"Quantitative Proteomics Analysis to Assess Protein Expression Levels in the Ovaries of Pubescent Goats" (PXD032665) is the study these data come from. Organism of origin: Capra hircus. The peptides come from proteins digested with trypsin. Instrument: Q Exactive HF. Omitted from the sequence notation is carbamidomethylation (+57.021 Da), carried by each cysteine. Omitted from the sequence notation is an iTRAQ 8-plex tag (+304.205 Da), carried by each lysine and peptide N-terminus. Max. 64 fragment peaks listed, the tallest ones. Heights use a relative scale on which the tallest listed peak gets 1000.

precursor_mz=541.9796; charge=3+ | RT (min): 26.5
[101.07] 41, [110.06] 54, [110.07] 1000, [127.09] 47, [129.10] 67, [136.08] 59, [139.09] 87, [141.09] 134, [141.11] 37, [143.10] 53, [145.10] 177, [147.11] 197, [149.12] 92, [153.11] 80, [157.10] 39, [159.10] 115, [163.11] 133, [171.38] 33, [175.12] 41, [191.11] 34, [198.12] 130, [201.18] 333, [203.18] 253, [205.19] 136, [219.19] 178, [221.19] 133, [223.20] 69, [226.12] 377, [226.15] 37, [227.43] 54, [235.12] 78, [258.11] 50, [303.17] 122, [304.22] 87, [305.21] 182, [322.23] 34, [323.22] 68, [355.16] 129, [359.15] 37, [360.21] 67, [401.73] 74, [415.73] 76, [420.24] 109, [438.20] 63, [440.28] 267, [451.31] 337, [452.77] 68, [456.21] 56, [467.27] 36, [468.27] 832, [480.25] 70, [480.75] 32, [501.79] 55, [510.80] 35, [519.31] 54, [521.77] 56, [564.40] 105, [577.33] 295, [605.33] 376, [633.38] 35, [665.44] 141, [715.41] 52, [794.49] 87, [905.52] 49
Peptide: YHPQETLK
Assignment confidence: 99%
Modifications: only the fixed ones; Monoisotopic mass: 1622.9242 Da; Cleavages seen: 6 of 7; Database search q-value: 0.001; Observed mass: 1622.917 Da; Residues the ladder does not order: P3-Q4
Matched peaks: 451.31 = y1, 564.40 = y2, 665.44 = y3, 794.49 = y4, 468.27 = b1, 605.33 = b2, 303.17 = b2++, 415.73 = b4++, 480.25 = b5++, 905.52 = y5-NH3, 452.77 = y5-H2O++, 501.79 = y6-NH3++, 521.77 = b6-H2O++, 440.28 = a1, 577.33 = a2, 198.12 = internal PQ-CO, 226.12 = internal PQ, 235.12 = internal HP, 355.16 = internal PQE, 359.15 = internal QET, 101.07 = imm(Q), 110.07 = imm(H), 136.08 = imm(Y), 305.21 = tag ion